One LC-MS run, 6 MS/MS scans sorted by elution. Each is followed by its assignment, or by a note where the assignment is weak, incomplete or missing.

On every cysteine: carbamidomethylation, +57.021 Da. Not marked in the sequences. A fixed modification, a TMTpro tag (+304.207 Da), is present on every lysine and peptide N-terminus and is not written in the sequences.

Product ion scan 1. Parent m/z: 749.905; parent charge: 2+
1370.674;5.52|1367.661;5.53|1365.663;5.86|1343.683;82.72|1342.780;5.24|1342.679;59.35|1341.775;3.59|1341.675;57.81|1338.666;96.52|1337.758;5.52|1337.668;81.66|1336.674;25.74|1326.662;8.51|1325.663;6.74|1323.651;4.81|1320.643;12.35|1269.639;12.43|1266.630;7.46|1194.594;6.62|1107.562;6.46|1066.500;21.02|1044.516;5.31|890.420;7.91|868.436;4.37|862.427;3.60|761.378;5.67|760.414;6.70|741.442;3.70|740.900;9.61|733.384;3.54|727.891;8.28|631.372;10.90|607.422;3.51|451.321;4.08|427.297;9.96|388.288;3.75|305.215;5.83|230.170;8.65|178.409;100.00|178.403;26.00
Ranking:
1) SAFEETGK + a sodium ion in place of a proton (+21.982 Da) (site open) [uncertain, 40%]
Neutral mass: 1497.795 Da
Assigned peaks: 740.900 is precursor-H2O++, 890.420 is b5, 760.414 is y4, 1107.562 is y7, 305.215 is tag ion, 451.321 is y1, 862.427 is a5

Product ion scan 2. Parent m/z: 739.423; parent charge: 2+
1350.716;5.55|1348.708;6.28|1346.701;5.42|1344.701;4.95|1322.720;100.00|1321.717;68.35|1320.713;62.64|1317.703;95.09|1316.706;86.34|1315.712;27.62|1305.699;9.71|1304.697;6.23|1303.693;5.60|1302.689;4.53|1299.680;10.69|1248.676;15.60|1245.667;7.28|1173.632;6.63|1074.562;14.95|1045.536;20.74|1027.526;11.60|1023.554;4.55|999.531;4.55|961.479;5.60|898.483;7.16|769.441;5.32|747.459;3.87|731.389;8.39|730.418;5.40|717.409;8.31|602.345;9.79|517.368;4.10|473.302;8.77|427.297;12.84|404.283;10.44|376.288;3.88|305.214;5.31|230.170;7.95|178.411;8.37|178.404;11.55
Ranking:
1) VITEEEK and a sodium ion in place of a proton (+21.982 Da), position not fixed by the fragments [outside chance, 35%]
Neutral mass: 1476.831 Da
Assigned peaks: 1074.562 is y6, 1027.526 is b6, 404.283 is b1, 602.345 is y2, 731.389 is y3, 961.479 is y5, 730.418 is precursor-H2O++, 305.214 is tag ion, 999.531 is a6, 517.368 is b2, 376.288 is a1, 747.459 is b4

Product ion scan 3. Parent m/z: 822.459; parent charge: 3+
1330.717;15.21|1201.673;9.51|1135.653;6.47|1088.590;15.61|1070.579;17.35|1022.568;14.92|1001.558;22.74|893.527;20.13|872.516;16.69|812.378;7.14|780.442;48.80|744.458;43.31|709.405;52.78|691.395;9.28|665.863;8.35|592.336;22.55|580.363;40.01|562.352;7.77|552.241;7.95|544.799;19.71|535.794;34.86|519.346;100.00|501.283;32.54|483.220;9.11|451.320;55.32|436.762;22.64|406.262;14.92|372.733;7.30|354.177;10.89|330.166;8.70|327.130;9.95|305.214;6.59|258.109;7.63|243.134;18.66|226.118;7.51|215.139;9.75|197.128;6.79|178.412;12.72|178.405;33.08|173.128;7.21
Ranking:
1) TLPQQESLEIELAEEK [secure, 99%]
Source protein: F-actin-uncapping protein LRRC16A (CARMIL1, Q5VZK9) | Neutral mass: 2464.355 Da | Order not shown by the fragments: P3-Q4
Assigned peaks: 519.346 is b2, 451.320 is y1, 709.405 is y3, 780.442 is y4, 744.458 is b4, 580.363 is y2, 1001.558 is b6, 893.527 is y5, 243.134 is internal LE, 1070.579 is b7-H2O, 872.516 is b5, 1088.590 is b7, 1330.717 is b9, 406.262 is b1, 1022.568 is y6, 354.177 is internal PQQ, 215.139 is internal LE-CO, 1201.673 is b8, 691.395 is y3-H2O, 483.220 is internal PQQE, 330.166 is internal ESL, 562.352 is y2-H2O, 258.109 is internal QE, 226.118 is internal PQ, 305.214 is tag ion, 1135.653 is y7

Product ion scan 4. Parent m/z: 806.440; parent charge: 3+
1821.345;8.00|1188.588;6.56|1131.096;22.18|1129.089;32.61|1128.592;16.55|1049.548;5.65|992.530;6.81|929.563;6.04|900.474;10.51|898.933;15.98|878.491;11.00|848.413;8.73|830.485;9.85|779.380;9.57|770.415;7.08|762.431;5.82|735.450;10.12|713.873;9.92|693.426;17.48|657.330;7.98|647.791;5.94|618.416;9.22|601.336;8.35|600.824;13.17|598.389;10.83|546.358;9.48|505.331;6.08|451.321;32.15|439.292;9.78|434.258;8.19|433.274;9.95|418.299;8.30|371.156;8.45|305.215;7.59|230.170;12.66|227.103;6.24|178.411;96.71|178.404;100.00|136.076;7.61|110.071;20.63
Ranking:
1) ESQISAEIELLPTNDK + a sodium ion in place of a proton (+21.982 Da) (site open) [uncertain, 40%]
Neutral mass: 2416.298 Da
Assigned peaks: 451.321 is y1, 878.491 is y5, 434.258 is b1, 305.215 is tag ion, 992.530 is y15++, 762.431 is b4, 1049.548 is b7

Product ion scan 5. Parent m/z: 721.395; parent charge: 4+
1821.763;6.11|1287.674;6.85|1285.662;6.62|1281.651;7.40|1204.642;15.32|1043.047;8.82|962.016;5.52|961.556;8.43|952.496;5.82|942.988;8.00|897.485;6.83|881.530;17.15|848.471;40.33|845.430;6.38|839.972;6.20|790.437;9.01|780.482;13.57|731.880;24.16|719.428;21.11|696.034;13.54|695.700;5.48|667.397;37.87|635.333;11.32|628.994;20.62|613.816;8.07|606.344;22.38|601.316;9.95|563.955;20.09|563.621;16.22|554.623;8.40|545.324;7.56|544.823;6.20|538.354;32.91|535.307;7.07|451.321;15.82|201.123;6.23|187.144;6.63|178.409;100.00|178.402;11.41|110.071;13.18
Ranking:
1) TEALELQDVHPELTVTIESK with a sodium ion in place of a proton (+21.982 Da); the site is not settled [probable, 90%]
Source protein: Zinc finger protein 318 (ZNF318, Q5VUA4) | Neutral mass: 2881.551 Da
Assigned peaks: 848.471 is b5, 667.397 is y3, 538.354 is y2, 606.344 is b3, 719.428 is b4, 881.530 is y5, 451.321 is y1, 1204.642 is b8, 780.482 is y4, 110.071 is immonium H, 790.437 is y11++, 1043.047 is b16-H2O++, 961.556 is b6, 942.988 is b14-H2O++, 535.307 is b2, 897.485 is y13++, 201.123 is internal TV, 839.972 is y12++

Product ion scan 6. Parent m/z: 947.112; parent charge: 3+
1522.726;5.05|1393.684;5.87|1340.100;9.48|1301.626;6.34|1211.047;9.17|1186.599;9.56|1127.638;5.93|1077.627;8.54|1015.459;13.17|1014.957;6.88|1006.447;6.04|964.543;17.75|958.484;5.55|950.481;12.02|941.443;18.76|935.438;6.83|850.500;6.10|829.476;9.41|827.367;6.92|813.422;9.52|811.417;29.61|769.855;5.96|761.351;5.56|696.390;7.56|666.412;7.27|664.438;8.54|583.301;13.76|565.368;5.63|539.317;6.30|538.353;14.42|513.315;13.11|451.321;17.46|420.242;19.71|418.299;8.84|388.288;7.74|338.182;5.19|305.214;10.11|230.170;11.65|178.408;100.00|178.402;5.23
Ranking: unassigned
Neutral mass: 2838.314 Da

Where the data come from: Sampled organism(s): Homo sapiens. Cleaved with trypsin. Data were collected with HCD fragmentation on Orbitrap Fusion Lumos.